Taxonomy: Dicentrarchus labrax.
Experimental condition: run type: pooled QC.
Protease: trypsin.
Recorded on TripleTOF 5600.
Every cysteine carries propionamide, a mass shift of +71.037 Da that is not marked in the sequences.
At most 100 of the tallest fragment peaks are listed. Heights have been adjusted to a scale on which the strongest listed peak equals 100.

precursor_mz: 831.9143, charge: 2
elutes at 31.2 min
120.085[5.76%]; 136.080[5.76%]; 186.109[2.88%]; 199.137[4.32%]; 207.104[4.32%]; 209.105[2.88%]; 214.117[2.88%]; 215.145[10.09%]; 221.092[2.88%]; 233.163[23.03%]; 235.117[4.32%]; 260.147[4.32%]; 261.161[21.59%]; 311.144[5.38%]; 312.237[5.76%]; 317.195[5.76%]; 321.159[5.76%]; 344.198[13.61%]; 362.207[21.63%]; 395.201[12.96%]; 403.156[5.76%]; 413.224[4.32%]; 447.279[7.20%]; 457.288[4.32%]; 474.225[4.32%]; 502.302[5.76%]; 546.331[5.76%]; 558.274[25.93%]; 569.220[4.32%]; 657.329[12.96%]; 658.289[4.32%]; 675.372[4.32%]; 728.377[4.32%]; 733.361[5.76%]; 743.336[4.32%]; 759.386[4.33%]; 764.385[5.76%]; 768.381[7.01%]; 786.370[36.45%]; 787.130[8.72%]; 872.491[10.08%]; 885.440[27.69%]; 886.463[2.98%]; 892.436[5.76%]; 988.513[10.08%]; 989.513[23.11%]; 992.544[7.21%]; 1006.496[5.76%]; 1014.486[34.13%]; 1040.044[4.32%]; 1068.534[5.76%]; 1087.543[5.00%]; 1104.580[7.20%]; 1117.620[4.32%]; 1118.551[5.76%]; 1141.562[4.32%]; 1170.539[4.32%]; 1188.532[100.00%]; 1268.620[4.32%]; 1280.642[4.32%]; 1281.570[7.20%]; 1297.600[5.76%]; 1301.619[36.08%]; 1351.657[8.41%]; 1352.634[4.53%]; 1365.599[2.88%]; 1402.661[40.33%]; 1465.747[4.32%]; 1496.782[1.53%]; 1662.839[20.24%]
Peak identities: 395.201 y3+, 558.274 y4+, 657.329 y5+, 786.370 y6+, 885.440 y7+, 1014.486 y8+, 1188.532 y9+, 1301.619 y10+, 1402.661 y11+, 261.161 b2+, 362.207 b3+, 1006.496 b8+, 1268.620 b10+, 321.159 y2-NH3+, 768.381 y6-H2O+, 1170.539 y9-H2O+, 344.198 b3-H2O+, 457.288 b4-H2O+, 1087.543 b9-H2O+, 233.163 a2+, 221.092 int YG
Peptide: FLTLCEVEVYGYR
Reliability: 0.99
Modified residues: only the fixed ones
Molecular formula: C77H115N17O22S
Monoisotopic mass: 1661.8123 Da
Precursor mass error: +1.0 ppm
Share of listed intensity explained: 60%
Bonds covered: 9 of 12
Protein: Fucose binding lectin (B5AXH0)
Protein positions: 153-165
Taxon: Dicentrarchus labrax